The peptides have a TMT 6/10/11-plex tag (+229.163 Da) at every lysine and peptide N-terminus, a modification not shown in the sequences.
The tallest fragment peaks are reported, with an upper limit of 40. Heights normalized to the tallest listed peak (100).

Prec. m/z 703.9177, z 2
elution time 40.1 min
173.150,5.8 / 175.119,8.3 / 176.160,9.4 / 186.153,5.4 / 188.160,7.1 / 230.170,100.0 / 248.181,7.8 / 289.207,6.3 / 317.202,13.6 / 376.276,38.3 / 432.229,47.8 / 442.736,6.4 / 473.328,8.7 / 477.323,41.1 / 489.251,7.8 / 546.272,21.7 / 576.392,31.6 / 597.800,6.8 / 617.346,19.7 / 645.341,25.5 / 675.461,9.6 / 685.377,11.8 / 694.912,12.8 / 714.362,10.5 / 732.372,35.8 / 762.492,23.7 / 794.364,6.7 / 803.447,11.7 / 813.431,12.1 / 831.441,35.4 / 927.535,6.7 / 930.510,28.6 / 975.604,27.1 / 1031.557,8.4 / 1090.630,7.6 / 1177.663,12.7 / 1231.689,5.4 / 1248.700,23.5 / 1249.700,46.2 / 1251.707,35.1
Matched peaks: y1 +K 376.276; y2 +T 477.323; y3 +V 576.392; y4 +V 675.461; y5 +S 762.492; y8 +GGV 975.604; y9 +D 1090.630; b1 +S 317.202; b2 +D 432.229; b3 +G 489.251; b4 +G 546.272; b5 +V 645.341; b6 +S 732.372; b7 +V 831.441; b8 +V 930.510; b9 +T 1031.557; b6-H2O 714.362; b7-H2O 813.431; a1 289.207; a5 617.346; a7 803.447; precursor-H2O^2+ 694.912; tag ion 230.170
Ranking:
  SDGGVSVVTK 99%
PTMs: only the fixed ones
Formula: C55[13C]8H109N13[15N]2O20
Mass error: +1.9 ppm
Explained intensity: 73%
Bond coverage: 9 of 9

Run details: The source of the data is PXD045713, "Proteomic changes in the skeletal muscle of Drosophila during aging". The specimen is from Drosophila melanogaster. Experimental condition: run type: fraction series; strain: w1118; material: thorax (skeletal muscle), male; mixed conditions: age 1 week and 8 weeks; fraction: 15. Protease: trypsin. Fragment spectra were generated by HCD and measured on Orbitrap Fusion.